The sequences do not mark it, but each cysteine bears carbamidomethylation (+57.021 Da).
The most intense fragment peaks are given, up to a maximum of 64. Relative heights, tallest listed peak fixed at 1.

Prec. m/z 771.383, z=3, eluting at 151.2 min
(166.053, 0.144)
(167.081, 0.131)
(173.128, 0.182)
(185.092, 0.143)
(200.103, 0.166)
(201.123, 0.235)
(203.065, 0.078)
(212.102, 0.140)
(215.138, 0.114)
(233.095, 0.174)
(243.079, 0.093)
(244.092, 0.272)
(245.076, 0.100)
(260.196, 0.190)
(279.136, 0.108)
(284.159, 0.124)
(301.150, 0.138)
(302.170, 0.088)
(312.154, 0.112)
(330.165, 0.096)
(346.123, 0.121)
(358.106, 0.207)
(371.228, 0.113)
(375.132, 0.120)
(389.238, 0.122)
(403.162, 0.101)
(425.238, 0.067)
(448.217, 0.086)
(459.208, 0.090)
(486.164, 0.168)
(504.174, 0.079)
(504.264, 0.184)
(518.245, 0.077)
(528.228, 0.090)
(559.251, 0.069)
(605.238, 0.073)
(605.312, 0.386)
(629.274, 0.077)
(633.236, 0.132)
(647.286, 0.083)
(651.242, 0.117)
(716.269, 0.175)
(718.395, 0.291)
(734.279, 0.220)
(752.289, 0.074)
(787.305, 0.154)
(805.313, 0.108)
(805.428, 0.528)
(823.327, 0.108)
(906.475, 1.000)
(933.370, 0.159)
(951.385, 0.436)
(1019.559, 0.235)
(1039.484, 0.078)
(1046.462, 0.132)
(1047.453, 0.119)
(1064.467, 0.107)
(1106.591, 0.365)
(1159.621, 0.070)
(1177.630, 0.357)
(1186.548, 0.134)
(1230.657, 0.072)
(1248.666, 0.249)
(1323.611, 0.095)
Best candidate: EMDQFTAQIAASITSLTDELK
Certainty: 99%
Modifications: none; Calculated monoisotopic mass: 2311.1253 Da; Intensity explained: 80%; Cleavages seen: 16 of 20; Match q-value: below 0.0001; Observed mass: 2311.127 Da
Annotation:
mz,ion
906.48,y8+
805.43,y7+
951.39,b8+
605.31,y5+
1106.59,y10+
1177.63,y11+
718.40,y6+
244.09,DQ internal
1248.67,y12+
1019.56,y9+
201.12,SI internal
734.28,b6-H2O+
358.11,b3-H2O+
260.20,y2+
504.26,y4+
173.13,SI-CO internal
233.10,a2+
486.16,b4-H2O+
200.10,AQ internal
933.37,b8-H2O+
301.15,TAQ internal
633.24,b5-H2O+
1046.46,b9-H2O+
284.16,SIT-H2O internal
389.24,y3+
346.12,TDE internal
375.13,MDQ internal
651.24,b5+
215.14,IT internal
371.23,y3-H2O+
312.15,LTD-H2O internal
805.31,b7-H2O+
823.33,b7+
1064.47,b9+
245.08,DE internal
330.17,LTD internal
243.08,b2-H2O+
459.21,LTDE internal
302.17,SIT internal
448.22,QFTA internal
504.17,b4+
752.29,b6+
1230.66,y12-H2O+
1159.62,y11-H2O+

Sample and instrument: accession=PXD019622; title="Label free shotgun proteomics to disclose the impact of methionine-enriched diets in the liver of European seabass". The analysed material came from Dicentrarchus labrax. Recorded for this sample: material: liver; time: 85 days of feeding. Protein cleavage by trypsin. The peptides were measured on Q Exactive.